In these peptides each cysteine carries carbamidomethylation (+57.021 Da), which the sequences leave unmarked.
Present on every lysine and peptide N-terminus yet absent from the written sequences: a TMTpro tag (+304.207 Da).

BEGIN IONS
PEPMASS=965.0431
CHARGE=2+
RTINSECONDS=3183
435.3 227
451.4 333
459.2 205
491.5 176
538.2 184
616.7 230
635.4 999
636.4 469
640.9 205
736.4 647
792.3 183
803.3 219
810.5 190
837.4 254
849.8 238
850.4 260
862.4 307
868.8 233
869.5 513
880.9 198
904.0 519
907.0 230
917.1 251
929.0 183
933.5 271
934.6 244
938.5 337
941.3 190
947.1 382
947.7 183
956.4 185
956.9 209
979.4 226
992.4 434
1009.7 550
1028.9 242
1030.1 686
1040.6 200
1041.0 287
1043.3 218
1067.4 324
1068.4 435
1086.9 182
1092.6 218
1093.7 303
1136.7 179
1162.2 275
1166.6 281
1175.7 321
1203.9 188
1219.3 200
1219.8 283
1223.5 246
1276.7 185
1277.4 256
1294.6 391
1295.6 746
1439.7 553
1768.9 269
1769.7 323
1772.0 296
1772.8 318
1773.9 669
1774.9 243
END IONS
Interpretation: SVNTGVETTTPSK 0.99
Modifications: only the fixed ones; Formula: C70[13C]14H143N17[15N]4O29; Theoretical neutral mass: 1928.0712 Da; Mass error: +0.2 ppm; Share of listed intensity explained: 25%; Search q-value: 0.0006; Termini: one end was not made by the enzyme
Fragment assignments:
* 451.4 = y1
* 538.2 = y2
* 635.4 = y3
* 636.4 = y3 13C
* 736.4 = y4
* 837.4 = y5
* 862.4 = b6
* 938.5 = y6
* 1067.4 = y7
* 1092.6 = b8
* 1166.6 = y8
* 1223.5 = y9
* 1294.6 = b10

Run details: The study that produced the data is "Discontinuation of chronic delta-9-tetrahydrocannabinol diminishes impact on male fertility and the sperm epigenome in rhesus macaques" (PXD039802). Sample species: Macaca mulatta. Recorded for this sample: run type: fraction series; material: seminal fluid; mixed conditions: pre-THC, moderate THC, heavy THC and post-discontinuation samples plus pooled reference. Proteolytic enzyme: trypsin. Data were collected on Orbitrap Fusion. The fragment scans are low resolution (about ±0.5 m/z).